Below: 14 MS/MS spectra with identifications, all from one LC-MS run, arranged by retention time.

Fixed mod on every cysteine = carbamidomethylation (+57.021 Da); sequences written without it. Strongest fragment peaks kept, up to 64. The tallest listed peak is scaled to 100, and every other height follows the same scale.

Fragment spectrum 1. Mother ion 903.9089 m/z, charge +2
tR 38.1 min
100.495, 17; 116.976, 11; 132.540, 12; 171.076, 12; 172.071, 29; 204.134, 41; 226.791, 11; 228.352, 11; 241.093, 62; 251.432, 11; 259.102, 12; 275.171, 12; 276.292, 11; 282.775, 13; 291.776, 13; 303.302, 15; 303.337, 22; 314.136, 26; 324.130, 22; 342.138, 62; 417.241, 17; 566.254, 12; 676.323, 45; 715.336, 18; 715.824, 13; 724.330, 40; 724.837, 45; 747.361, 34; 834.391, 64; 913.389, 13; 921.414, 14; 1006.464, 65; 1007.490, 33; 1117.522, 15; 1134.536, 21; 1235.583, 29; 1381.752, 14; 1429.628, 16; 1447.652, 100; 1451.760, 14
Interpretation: NGSTPDTQTASAGSDNVGK 0.99
Precursor error: +0.3 ppm; Explained intensity: 72%; Residues the ladder does not order: N1-G2, P5-D6, T9-A10, G13-D15, N16-V17, G18-K19
Peak labels:
1447.652: y15
1006.464: y11
834.391: y9
342.138: b4-H2O
241.093: b3-H2O
724.837: y15++ isotope
676.323: y7
204.134: y2
724.330: y15++
747.361: y8
172.071: b2
1235.583: y13
314.136: TPD internal
1134.536: y12
715.336: y15-H2O++
417.241: y4
1429.628: y15-H2O
1117.522: y12-NH3
715.824: y15-NH3++
259.102: b3

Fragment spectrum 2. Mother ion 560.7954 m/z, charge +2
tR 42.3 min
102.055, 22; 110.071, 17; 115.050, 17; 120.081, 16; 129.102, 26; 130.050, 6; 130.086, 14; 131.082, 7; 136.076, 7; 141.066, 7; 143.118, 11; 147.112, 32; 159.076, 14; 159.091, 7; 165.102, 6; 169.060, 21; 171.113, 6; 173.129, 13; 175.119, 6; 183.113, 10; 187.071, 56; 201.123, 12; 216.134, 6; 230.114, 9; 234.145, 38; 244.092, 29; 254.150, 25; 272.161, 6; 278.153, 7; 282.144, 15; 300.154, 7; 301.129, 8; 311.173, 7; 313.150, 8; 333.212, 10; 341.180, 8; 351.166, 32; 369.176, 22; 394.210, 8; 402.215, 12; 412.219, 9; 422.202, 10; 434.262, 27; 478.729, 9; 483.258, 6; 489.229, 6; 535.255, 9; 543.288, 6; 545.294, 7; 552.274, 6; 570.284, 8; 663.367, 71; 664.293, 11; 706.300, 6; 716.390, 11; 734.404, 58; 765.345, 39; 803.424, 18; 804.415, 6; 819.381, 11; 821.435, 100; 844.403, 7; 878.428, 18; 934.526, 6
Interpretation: EGLSATQTVSK 0.99
Precursor error: -0.8 ppm; Explained intensity: 63%; Residues the ladder does not order: E1-G2, T6-Q7
Peak labels:
821.435: y8
663.367: y6
734.404: y7
187.071: b2
234.145: y2
147.112: y1
434.262: y4
129.102: y1-H2O
369.176: b4-H2O
102.055: a1
169.060: b2-H2O
803.424: y8-H2O
282.144: b3-H2O
159.076: a2
130.086: y1-NH3
173.129: LS-CO internal
402.215: y8-H2O++
201.123: LS internal
716.390: y7-H2O
143.118: GL-CO internal
333.212: y3
183.113: LS-H2O internal
230.114: TQ internal
300.154: b3
545.294: y5-NH3
934.526: y9
171.113: GL internal
216.134: y2-H2O
804.415: y8-NH3
272.161: a3

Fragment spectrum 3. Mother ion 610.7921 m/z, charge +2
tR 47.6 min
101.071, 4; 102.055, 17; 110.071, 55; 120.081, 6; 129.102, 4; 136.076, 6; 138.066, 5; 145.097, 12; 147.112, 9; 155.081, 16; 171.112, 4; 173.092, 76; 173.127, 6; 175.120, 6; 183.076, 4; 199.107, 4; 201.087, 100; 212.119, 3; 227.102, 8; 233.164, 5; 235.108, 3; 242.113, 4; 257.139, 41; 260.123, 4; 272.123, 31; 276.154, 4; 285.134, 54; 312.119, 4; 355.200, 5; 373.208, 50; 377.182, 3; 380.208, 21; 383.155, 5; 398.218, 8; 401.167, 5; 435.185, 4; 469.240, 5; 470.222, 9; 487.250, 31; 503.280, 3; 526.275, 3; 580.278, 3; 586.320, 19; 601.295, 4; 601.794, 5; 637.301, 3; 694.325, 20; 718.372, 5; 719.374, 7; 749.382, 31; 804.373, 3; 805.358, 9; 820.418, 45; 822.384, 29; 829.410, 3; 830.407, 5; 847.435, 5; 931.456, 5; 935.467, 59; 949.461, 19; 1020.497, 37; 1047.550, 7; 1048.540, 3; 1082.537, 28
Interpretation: AEAEAYVNPEK 0.99
Precursor error: -2.0 ppm; Explained intensity: 54%; Residues the ladder does not order: A1-E2
Peak labels:
201.087: b2
173.092: a2
373.208: y3
820.418: y7
1020.497: y9
272.123: b3
749.382: y6
487.250: y4
949.461: y8
586.320: y5
102.055: E immonium
470.222: y4-NH3
147.112: y1
227.102: PE internal
136.076: Y immonium
383.155: b4-H2O
401.167: b4
355.200: y3-H2O
469.240: y4-H2O
931.456: y8-H2O
129.102: y1-H2O
183.076: b2-H2O
276.154: y2
435.185: AEAY internal
199.107: PE-CO internal
377.182: YVN internal
235.108: AY internal

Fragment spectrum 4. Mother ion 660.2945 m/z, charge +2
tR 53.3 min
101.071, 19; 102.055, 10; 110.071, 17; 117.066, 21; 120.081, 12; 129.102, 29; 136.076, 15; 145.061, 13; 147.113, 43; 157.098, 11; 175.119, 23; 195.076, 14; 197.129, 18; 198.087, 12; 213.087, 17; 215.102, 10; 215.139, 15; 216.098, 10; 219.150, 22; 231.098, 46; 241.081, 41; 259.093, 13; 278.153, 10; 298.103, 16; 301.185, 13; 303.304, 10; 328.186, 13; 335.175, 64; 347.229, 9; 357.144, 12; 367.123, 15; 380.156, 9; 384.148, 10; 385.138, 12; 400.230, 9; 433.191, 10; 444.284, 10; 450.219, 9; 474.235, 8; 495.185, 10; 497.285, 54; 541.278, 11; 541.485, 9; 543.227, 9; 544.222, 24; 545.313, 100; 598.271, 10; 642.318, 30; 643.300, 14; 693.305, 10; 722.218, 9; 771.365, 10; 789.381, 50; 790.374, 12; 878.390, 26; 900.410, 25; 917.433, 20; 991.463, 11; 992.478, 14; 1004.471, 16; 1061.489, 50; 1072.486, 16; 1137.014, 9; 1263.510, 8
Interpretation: EEGSQEDPIGMK 0.99
Precursor error: +2.5 ppm; Explained intensity: 53%; Residues the ladder does not order: E6-D7, P8-I9
Peak labels:
545.313: y5
335.175: y3
789.381: y7
1061.489: y10
231.098: a2
147.113: y1
241.081: b2-H2O
129.102: y1-H2O
900.410: y8-NH3
117.066: GS-CO internal
917.433: y8
101.071: Q immonium
213.087: DP internal
298.103: b3-H2O
1004.471: y9
259.093: b2
145.061: GS internal
198.087: SQ-H2O internal
385.138: b4-H2O
102.055: a1
771.365: y7-H2O
216.098: SQ internal
278.153: y2
450.219: y8-H2O++

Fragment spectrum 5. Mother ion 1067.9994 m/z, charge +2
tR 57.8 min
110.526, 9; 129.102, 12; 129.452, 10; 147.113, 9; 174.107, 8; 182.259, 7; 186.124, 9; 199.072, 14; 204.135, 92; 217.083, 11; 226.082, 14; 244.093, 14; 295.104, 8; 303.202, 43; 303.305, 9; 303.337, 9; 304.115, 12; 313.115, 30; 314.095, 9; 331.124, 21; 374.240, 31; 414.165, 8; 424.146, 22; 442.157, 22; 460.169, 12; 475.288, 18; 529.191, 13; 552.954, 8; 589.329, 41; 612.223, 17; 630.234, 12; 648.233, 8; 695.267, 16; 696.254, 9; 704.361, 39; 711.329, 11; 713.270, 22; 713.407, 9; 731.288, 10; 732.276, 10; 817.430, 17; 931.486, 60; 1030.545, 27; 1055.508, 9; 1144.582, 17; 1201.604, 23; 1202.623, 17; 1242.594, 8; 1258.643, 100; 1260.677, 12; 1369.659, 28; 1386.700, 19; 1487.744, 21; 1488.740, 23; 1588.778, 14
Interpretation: ENSESTTQGGNVNLDNTAVGK 0.99
Precursor error: +3.2 ppm; Explained intensity: 78%; Residues the ladder does not order: E1-N2
Peak labels:
1258.643: y13
204.135: y2
931.486: y9
303.202: y3
589.329: y6
704.361: y7
374.240: y4
313.115: b3-H2O
1369.659: y14-NH3
1030.545: y10
1488.740: y15 isotope
1201.604: y12
442.157: b4-H2O
1487.744: y15
331.124: b3
1386.700: y14
475.288: y5
817.430: y8
1144.582: y11
244.093: b2
1588.778: y16
226.082: b2-H2O
199.072: SE-H2O internal
529.191: b5-H2O
460.169: b4
129.102: y1-H2O
630.234: b6-H2O
304.115: SES internal
217.083: SE internal
732.276: b7-NH3
731.288: b7-H2O
186.124: y2-H2O
314.095: b3-NH3
147.113: y1

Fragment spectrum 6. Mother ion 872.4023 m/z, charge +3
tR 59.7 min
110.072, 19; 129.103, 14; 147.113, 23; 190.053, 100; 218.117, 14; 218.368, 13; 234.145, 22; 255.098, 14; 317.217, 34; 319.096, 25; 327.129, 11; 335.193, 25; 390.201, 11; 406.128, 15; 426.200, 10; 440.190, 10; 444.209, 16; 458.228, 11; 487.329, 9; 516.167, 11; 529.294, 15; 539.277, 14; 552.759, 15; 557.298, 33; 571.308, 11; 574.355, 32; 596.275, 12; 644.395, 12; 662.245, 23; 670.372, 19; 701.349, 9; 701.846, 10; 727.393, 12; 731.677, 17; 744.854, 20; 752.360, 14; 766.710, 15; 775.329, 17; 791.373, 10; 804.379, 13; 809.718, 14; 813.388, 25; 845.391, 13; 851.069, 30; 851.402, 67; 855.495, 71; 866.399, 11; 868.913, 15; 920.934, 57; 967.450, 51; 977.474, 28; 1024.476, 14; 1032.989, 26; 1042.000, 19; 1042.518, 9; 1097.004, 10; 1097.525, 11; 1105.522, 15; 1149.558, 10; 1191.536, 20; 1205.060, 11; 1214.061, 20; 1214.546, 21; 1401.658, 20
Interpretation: (ac)-M(ox)ESQQLSQHSPISHGSACASVTSK 0.99
Precursor error: +3.8 ppm; Explained intensity: 55%; Residues the ladder does not order: S7-Q8, P11-I12, G15-A17, C18-V21
Peak labels:
190.053: b1
851.402: p-CH4SO+++ isotope
920.934: y18++
967.450: y10
851.069: p-CH4SO+++
977.474: y19++
1032.989: y20-NH3++
335.193: y3
813.388: y16++
319.096: b2
662.245: b5
147.113: y1
234.145: y2
1191.536: y12
744.854: y15++
110.072: H immonium
775.329: b6
406.128: b3
552.759: y11++
255.098: b2-CH4SO
752.360: y7
129.103: y1-H2O
804.379: y16-H2O++
596.275: y12++
1205.060: y23-NH3++
866.399: p-H2O+++
440.190: SQHS internal
701.846: y14++ isotope
701.349: y14++

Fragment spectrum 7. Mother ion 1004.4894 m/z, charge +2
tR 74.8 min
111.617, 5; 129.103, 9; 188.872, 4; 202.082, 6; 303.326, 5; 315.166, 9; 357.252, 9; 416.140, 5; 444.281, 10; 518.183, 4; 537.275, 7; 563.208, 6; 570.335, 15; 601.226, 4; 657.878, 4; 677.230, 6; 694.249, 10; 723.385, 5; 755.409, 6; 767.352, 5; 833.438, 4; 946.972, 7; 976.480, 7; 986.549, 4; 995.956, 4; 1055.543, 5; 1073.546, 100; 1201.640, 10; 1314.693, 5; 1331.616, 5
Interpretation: DGNEFMLKPPHGDGLPQR 0.90
Precursor error: +0.5 ppm; Explained intensity: 60%; Residues the ladder does not order: G2-E4, P9-D13, G14-R18
Peak labels:
1073.546: y10
570.335: y5
1201.640: y11
694.249: b6
946.972: y17++
537.275: y10++
563.208: b5
723.385: y13++
416.140: b4
1055.543: y10-H2O

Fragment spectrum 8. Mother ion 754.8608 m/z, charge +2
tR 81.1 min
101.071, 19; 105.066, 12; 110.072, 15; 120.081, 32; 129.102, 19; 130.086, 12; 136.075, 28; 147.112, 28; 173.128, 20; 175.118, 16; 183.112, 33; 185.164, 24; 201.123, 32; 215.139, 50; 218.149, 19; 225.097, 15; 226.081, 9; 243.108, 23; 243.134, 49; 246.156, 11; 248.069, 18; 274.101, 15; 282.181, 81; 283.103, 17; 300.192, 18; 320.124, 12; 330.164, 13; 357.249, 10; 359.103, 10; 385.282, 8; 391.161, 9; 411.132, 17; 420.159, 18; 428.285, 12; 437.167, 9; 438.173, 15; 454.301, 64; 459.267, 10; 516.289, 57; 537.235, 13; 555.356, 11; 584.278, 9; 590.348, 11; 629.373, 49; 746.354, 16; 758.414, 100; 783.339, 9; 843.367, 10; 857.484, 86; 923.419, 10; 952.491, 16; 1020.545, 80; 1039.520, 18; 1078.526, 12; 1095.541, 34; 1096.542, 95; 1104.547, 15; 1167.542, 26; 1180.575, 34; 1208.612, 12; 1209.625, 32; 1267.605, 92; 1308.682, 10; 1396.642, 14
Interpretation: QNVPFHEFDTFK 0.90
Precursor error: -1.7 ppm; Explained intensity: 13%; Residues the ladder does not order: Q1-N2, P4-F5, H6-F11
Peak labels:
120.081: F immonium
147.112: y1
1167.542: y9
243.108: b2
101.071: a1
129.102: y1-H2O
225.097: b2-H2O
110.072: H immonium
130.086: y1-NH3
923.419: y7
584.278: y9++
226.081: b2-NH3

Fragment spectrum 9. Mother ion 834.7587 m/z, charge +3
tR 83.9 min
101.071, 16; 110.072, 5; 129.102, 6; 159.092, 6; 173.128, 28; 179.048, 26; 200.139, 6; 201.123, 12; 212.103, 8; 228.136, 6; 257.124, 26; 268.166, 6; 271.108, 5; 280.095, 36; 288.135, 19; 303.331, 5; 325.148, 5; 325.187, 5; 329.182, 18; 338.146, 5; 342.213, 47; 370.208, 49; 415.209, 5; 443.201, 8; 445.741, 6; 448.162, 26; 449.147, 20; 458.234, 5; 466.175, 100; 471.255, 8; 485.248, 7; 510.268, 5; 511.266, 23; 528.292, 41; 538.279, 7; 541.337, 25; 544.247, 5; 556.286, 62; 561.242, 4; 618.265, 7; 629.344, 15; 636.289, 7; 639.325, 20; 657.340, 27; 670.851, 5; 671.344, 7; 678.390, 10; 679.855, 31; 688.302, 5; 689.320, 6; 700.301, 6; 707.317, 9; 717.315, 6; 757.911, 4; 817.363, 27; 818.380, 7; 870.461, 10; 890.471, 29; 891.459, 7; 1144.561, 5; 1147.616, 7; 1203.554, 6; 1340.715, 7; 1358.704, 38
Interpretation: TVQVNM(ox)GELGVPNGSLPDHPPTVK 0.90
Precursor error: -1.7 ppm; Explained intensity: 28%; Residues the ladder does not order: T1-V2, V4-M6, G7-L9, G10-V11, P12-N13, G14-L16, P17-D18, P20-K24
Peak labels:
1358.704: y13
679.855: y13++
890.471: y8
173.128: a2
541.337: y5
329.182: b3
101.071: Q immonium
201.123: b2
870.461: y17-NH3++
678.390: y6
1340.715: y13-H2O
671.344: y13-NH3++
1147.616: y11
129.102: y1-H2O
689.320: b6
445.741: y8++
1144.561: b11
544.247: PDHPP internal
110.072: H immonium
670.851: y13-H2O++
757.911: y15++

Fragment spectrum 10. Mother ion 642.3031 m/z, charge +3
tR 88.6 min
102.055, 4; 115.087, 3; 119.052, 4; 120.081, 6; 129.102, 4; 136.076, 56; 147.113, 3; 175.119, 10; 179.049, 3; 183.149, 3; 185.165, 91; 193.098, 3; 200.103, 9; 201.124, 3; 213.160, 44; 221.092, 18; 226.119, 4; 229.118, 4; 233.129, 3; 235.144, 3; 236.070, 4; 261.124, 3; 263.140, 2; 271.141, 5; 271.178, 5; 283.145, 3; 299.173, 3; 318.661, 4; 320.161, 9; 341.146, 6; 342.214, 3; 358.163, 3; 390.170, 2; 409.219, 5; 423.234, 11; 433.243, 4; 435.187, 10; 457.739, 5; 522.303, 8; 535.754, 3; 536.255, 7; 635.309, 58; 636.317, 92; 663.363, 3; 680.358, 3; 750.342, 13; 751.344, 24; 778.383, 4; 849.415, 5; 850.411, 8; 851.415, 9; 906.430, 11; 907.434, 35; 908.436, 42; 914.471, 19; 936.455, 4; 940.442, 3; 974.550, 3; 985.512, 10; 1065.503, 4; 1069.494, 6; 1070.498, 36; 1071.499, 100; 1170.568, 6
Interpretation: VEELPYEESADNQFVR 0.90
Precursor error: +1.3 ppm; Explained intensity: 12%; Residues the ladder does not order: V1-E2, L4-E7, N12-V15
Peak labels:
136.076: Y immonium
175.119: y1
120.081: F immonium
849.415: y7
1065.503: y9
102.055: E immonium
778.383: y6
936.455: y8
229.118: b2
663.363: y5
358.163: b3
201.124: a2

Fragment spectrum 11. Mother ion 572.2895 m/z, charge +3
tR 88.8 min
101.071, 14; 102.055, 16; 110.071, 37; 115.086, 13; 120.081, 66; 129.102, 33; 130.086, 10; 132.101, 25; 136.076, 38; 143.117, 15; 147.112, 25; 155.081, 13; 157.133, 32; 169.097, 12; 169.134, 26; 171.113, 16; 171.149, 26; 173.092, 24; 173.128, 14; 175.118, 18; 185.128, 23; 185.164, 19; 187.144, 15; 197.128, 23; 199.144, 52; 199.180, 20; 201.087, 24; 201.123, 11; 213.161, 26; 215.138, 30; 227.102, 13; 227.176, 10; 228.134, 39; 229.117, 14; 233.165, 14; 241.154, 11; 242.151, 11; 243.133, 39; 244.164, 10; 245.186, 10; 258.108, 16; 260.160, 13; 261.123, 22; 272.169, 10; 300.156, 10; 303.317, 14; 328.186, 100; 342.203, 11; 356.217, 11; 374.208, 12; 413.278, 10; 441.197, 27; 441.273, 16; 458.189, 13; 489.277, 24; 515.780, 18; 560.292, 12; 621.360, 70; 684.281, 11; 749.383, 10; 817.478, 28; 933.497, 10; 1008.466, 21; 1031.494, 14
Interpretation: AEQEPEVDPVPYITK 0.90
Precursor error: +0.3 ppm; Explained intensity: 23%; Residues the ladder does not order: A1-E2, Q3-E4, P5-E6, V7-D8, P9-V10, P11-T14
Peak labels:
621.360: y5
136.076: Y immonium
129.102: y1-H2O
817.478: y7
147.112: y1
201.087: b2
173.092: a2
102.055: E immonium
101.071: Q immonium
458.189: b4
684.281: b6
749.383: y13-NH3++
130.086: y1-NH3

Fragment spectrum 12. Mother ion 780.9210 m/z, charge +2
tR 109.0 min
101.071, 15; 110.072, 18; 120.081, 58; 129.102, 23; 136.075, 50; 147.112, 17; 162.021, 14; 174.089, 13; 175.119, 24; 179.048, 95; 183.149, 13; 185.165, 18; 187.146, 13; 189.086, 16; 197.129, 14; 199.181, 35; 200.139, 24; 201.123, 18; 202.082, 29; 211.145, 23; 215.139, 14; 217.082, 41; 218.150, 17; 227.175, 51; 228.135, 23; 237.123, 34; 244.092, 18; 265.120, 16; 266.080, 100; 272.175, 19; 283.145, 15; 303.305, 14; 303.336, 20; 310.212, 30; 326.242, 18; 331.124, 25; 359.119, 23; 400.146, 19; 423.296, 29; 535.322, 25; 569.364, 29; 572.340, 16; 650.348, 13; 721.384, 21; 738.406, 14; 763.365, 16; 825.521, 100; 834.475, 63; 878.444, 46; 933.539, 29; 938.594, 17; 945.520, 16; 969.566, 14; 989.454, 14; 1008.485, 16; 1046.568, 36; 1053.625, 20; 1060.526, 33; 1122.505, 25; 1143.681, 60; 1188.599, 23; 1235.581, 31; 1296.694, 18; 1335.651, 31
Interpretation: SENSPLVIADFGIAK 0.99
Precursor error: +5.1 ppm; Explained intensity: 32%; Residues the ladder does not order: S1-E2, P5-L6, F11-I13
Peak labels:
834.475: y8
1143.681: y11
120.081: F immonium
217.082: b2
310.212: PLV internal
423.296: PLVI internal
933.539: y9
535.322: y5
331.124: b3
200.139: y2-H2O
129.102: y1-H2O
721.384: y7
400.146: b4-H2O
326.242: LVI internal
201.123: y2-NH3
147.112: y1
218.150: y2
1008.485: b10-H2O
189.086: a2
572.340: y11++
650.348: y6

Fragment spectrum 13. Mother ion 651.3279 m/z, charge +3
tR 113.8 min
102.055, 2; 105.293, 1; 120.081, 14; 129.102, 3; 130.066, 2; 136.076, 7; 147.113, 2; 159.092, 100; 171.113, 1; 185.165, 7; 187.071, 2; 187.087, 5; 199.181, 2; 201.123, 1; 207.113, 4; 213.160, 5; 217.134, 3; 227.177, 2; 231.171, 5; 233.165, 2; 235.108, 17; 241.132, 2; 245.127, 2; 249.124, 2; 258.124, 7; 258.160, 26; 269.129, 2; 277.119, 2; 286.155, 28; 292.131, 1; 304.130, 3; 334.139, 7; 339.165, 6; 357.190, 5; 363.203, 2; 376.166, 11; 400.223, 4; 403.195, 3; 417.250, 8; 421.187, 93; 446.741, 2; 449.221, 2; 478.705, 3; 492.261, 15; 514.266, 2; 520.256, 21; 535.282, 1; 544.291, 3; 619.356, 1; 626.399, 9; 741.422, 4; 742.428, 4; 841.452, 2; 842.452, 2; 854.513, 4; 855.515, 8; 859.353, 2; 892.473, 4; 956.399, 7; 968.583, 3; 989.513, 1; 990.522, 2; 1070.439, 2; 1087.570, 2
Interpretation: VIVAGTLDINPDDDYGFK 0.90
Precursor error: +2.3 ppm; Explained intensity: 11%; Residues the ladder does not order: V1-I2, V3-I9, Y15-F17
Peak labels:
120.081: F immonium
136.076: Y immonium
956.399: y8
185.165: a2
213.160: b2
129.102: y1-H2O
478.705: y8++
147.113: y1
514.266: y4
859.353: y7
1070.439: y9
249.124: y4-NH3++

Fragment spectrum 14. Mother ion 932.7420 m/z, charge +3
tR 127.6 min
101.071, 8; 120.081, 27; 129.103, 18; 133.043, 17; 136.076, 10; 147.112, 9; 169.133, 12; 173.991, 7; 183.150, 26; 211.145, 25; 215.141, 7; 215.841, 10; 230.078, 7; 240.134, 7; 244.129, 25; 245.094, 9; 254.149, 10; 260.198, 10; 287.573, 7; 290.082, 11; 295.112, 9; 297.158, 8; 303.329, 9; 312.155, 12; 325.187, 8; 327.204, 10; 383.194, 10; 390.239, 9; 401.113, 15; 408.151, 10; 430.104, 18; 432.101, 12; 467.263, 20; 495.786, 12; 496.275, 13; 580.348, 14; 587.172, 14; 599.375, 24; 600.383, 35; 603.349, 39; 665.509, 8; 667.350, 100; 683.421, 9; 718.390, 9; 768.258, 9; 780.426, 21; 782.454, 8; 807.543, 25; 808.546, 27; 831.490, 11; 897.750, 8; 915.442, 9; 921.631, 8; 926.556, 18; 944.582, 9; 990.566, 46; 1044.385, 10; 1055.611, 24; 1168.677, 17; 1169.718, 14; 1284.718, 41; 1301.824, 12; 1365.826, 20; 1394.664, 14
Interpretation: EECADYEFGTLSDCEPIIPM(ox)YLK 0.90
Precursor error: +0.9 ppm; Explained intensity: 37%; Residues the ladder does not order: E1-Y6, E7-S12, D13-E15, P16-I17, P19-Y21
Peak labels:
667.350: y5
990.566: y8
603.349: y5-CH4SO
120.081: F immonium
1055.611: y9-CH4SO
780.426: y6
129.103: y1-H2O
133.043: C(cam) immonium
401.113: b3-H2O
587.172: b5-H2O
1394.664: y11
495.786: y8++
136.076: Y immonium
260.198: y2
147.112: y1
768.258: b6

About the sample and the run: The digestion used trypsin. The method of fragmentation was HCD.